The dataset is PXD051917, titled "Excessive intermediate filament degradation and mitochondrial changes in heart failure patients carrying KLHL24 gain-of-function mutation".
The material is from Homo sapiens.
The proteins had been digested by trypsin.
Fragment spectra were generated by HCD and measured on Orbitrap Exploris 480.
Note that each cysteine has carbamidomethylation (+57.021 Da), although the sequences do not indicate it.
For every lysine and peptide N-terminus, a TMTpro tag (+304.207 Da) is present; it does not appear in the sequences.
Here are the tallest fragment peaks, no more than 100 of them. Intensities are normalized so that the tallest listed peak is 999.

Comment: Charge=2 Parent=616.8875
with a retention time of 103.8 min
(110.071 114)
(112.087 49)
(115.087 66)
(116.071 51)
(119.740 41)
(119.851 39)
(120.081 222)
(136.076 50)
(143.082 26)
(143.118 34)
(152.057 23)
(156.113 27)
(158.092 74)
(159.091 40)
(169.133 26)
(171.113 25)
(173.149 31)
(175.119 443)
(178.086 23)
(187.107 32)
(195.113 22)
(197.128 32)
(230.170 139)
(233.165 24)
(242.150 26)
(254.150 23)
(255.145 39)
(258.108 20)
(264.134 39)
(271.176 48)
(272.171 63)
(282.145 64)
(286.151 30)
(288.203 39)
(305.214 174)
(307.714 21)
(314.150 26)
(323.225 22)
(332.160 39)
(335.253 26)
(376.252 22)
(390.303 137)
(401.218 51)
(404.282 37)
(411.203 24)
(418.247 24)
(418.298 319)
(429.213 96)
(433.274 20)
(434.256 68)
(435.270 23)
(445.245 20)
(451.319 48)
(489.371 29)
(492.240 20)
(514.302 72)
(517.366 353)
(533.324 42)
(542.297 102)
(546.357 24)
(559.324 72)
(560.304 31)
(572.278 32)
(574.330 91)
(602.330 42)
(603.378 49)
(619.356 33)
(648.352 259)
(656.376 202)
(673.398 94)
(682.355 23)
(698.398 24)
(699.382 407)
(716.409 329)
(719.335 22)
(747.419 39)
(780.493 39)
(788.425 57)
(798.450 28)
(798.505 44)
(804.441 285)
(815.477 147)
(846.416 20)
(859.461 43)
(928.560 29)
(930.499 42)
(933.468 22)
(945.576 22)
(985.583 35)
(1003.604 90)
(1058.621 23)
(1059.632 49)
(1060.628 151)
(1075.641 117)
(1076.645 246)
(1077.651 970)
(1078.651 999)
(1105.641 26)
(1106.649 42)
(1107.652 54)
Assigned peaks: 175.119: y1, 288.203: y2, 435.270: y3, 619.356: y5, 716.409: y6, 815.477: y7, 418.298: b1, 517.366: b2, 798.505: b5, 945.576: b6, 158.092: y1-17, 271.176: y2-17, 418.247: y3-17, 602.330: y5-17, 698.398: y6-18, 699.382: y6-17, 798.450: y7-17, 780.493: b5-18, 390.303: a1, 489.371: a2, 264.134: internal-PPS-18, 282.145: internal-PPS, 314.150: internal-PSF-18, 332.160: internal-PSF, 429.213: internal-PPSF, 445.245: internal-PSFI, 542.297: internal-PPSFI, 112.087: immonium R-17, 120.081: immonium F, 305.214: tag ion
Match: IVPPSFIR - very high, 99%
Calculated monoisotopic mass: 1231.7613 Da
Matched intensity: 37%
Bonds covered: 6 of 7
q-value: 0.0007
Protein: Titin (TTN, Q8WZ42)
Residues: 7665-7672
Observed mass: 1231.760 Da
Order taken from the database: P4-S5
Probable co-eluting peptide: EVDVGLAADVGTLQR (3+, m/z 616.34): 533.324: b2, 574.330: y5, 648.352: b3, 673.398: y6, 747.419: b4, 788.425: y7, 804.441: b5, 859.461: y8, 930.499: y9